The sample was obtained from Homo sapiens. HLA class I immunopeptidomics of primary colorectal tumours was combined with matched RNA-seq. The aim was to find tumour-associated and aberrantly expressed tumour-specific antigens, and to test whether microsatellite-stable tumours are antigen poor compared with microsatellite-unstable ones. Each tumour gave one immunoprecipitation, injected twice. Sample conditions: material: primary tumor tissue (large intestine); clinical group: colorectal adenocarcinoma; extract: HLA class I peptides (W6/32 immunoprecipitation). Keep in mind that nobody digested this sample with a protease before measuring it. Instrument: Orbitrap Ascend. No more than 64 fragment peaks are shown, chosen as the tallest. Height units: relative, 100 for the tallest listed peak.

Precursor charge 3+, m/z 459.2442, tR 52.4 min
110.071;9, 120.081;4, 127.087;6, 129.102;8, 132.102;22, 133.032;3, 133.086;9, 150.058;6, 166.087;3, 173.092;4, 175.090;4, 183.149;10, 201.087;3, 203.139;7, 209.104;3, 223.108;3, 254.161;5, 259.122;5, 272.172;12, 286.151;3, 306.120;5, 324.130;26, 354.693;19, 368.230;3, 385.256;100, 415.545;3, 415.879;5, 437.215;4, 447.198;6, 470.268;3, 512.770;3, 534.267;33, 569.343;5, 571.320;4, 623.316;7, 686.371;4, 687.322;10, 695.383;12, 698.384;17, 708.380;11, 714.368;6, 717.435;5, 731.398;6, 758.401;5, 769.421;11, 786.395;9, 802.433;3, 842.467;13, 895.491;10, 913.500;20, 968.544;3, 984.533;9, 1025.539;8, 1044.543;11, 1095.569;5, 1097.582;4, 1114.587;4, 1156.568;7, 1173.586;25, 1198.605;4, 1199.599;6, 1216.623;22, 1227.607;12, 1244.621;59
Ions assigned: 132.102 -> y1+, 203.139 -> y2+, 286.151 -> b2+, 714.368 -> b5+, 842.467 -> b6+, 913.500 -> b7+, 1044.543 -> b8+, 1173.586 -> b9+, 1244.621 -> b10+, 895.491 -> b7-H2O+, 686.371 -> a5+, 1216.623 -> a10+
Top candidate: REKNWKAMEAL [very strong]
Mass error: +2.2 ppm
Bonds covered: 7 of 10
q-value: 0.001
Source protein: Ribosome-binding protein 1 (RRBP1, Q9P2E9)
Taxon: Homo sapiens
Observed mass: 1374.711 Da
Order not shown by the fragments: R1-E2, K3-W5